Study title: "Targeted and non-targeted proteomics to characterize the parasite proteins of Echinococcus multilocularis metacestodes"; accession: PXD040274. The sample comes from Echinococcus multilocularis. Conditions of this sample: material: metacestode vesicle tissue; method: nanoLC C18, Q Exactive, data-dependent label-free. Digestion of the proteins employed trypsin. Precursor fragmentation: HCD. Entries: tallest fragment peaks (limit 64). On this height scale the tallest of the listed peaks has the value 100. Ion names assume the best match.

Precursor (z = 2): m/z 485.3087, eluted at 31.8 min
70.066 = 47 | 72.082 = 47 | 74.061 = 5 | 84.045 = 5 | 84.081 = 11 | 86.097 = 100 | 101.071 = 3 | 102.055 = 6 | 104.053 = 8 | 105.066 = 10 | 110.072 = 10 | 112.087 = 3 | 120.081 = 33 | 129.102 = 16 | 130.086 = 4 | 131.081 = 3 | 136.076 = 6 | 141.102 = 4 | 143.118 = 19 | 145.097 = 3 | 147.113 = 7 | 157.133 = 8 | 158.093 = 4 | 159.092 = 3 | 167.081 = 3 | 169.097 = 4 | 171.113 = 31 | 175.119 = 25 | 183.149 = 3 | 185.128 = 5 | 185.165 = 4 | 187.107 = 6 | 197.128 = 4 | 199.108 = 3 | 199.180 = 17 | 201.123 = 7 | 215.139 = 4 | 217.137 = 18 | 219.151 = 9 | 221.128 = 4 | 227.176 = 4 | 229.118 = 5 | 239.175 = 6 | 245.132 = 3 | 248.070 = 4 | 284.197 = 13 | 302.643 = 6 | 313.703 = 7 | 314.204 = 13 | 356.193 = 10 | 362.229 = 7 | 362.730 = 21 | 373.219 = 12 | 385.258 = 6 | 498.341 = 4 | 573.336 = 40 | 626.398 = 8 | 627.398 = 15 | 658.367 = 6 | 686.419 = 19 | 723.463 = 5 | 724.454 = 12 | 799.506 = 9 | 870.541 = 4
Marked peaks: y1 175.119, y3 373.219, y5 573.336, y6 686.419, y7 799.506, y8 870.541, b2 171.113, b3 284.197, y1-NH3 158.093, y3-NH3 356.193, a2 143.118, int AL-CO 157.133, int AL 185.128, int PT 199.108, int LI-CO 199.180, int IS 201.123, int LI 227.176, P immonium 70.066, V immonium 72.082, T immonium 74.061, L/I immonium 86.097, R-NH3 immonium 112.087
Peptide: VALISIPTR
Assignment confidence: 0.99
Modifications: none | Elemental formula: C44H80N12O12 | Precursor error: +1.0 ppm | Explained intensity: 57% | Bonds covered: 6 of 8 | From protein: Eukaryotic translation initiation factor 3 subunit B (EmuJ_000445000, A0A068Y295) | Taxon: Echinococcus multilocularis | Observed mass: 968.603 Da